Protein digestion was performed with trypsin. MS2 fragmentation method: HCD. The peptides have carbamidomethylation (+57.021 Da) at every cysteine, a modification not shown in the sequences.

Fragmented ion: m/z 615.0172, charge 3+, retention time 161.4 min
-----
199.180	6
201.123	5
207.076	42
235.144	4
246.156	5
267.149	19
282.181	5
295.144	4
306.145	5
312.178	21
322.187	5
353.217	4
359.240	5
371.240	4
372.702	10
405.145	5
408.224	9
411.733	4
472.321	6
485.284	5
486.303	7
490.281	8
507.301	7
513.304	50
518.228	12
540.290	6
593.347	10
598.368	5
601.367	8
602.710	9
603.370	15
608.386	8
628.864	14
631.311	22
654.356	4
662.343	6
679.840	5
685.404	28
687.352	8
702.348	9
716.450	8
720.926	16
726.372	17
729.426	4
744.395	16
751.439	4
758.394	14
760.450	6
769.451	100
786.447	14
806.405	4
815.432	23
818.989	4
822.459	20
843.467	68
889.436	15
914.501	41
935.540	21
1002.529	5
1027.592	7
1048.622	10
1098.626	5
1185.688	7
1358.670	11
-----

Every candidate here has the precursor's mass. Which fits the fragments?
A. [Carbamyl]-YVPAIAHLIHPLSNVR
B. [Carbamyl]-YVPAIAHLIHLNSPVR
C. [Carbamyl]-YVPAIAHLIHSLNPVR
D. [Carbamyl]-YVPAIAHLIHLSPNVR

Option: C; peptide: [Carbamyl]-YVPAIAHLIHSLNPVR. The b and y ions that match come to 13 for A, 14 for B, 16 for C and 14 for D.

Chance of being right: 0.99
Fragment matches: b1 at 207.076; int. PAI at 282.181; b2 at 306.145; int. IAH at 322.187; int. PAIA at 353.217; y3 at 371.240; y7++ at 411.733; y4 at 485.284; int. PAIAH at 490.281; y14+++ at 513.304; y10++ at 593.347; y5 at 598.368; y11++ at 628.864; y6 at 685.404; y13++ at 720.926; y14-H2O++ at 760.450; y14++ at 769.451; y15++ at 818.989; y7 at 822.459; y8 at 935.540; y9 at 1048.622; y10 at 1185.688